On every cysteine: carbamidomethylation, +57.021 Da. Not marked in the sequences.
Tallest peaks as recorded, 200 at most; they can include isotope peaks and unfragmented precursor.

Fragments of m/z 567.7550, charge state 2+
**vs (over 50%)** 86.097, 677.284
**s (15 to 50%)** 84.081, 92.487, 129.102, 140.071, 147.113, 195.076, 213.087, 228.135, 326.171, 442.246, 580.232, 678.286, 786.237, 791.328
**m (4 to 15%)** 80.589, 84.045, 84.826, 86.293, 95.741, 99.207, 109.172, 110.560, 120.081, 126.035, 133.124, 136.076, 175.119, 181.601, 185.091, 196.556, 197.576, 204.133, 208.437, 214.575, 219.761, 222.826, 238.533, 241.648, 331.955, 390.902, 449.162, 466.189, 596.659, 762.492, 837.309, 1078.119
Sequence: ETLNPNMCR, 99%
PTMs: only the fixed ones
Formula: C44H75N15O16S2
Theoretical neutral mass: 1133.4958 Da
Intensity explained: 42%
Observed mass: 1133.495 Da
Stretches of unproven order: E1-L3, M7-C8
Labelled peaks: 175.119: y1 | 466.189: y3 | 580.232: y4 | 677.284: y5 | 791.328: y6 | 449.162: y3-NH3 | 213.087: b2-H2O | 326.171: b3-H2O | 84.045: imm(E-H2O) | 86.097: imm(L/I) | 678.286: y5 isotope

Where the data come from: Sample origin: Sparus aurata. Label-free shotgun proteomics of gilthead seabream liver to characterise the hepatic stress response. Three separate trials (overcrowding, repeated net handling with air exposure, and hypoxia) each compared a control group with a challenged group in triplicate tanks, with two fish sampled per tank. Liver proteins extracted in urea/thiourea/CHAPS, cleaned up, SP3 digestion with Trypsin/LysC; 500 ng peptides on nanoLC (50 cm C18 EASY-Spray) coupled to Q Exactive, positive-mode DDA top-10 HCD, label-free. Recorded for this sample: material: liver; trial: net handling; time: 45 days. The sample was digested using trypsin. Mass spectrometer: Q Exactive.